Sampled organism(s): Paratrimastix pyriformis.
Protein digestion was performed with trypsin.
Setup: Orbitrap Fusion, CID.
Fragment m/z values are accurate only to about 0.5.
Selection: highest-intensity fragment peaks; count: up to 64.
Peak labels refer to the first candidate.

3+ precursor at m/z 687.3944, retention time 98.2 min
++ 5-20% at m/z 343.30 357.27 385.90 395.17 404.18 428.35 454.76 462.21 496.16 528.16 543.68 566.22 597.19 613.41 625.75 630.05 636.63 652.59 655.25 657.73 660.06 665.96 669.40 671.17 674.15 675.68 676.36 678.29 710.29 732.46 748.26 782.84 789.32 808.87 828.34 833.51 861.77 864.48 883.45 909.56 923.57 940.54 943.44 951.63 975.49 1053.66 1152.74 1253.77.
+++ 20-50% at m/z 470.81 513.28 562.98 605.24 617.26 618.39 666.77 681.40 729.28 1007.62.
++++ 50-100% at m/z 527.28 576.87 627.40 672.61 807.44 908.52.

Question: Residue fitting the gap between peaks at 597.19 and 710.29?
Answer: A gap of 113.10 fits leucine or isoleucine (L/I), residue mass 113.08.

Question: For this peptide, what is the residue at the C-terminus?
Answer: R (arginine).

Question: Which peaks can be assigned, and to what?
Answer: y3 +GYR = 395.17, y4 +T = 496.16, y5 +T = 597.19, y6 +L = 710.29, y7 +P = 807.44, y8 +T = 908.52, y8^2+ = 454.76, y9 +V = 1007.62, b4^2+ = 357.27, b5^2+ +G = 385.90, b6 +L = 883.45, b7 +G = 940.54, b7^2+ = 470.81, b8 +L = 1053.66, b8^2+ = 527.28, b9 +V = 1152.74, b9^2+ = 576.87, b10 +T = 1253.77, b10^2+ = 627.40, b12^2+ +PL = 732.46, b14^2+ +TT = 833.51, b16^2+ +GY = 943.44, b7-NH3 = 923.57, parent-H2O^3+ = 681.40, y8 isotope = 909.56

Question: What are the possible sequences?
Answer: [TMT6plex]-RTPEGLGLVTPLTTGYR (0.99)

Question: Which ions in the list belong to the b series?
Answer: b4, b5, b6, b7, b8, b9, b10, b12, b14 and b16.

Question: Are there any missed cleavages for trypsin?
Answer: 1, namely after R1.

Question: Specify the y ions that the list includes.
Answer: y3, y4, y5, y6, y7, y8 and y9.

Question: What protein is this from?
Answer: Uncharacterized protein (PAPYR_7266, A0ABQ8UIT2), residues 529 to 545 (shared; other genes: 1).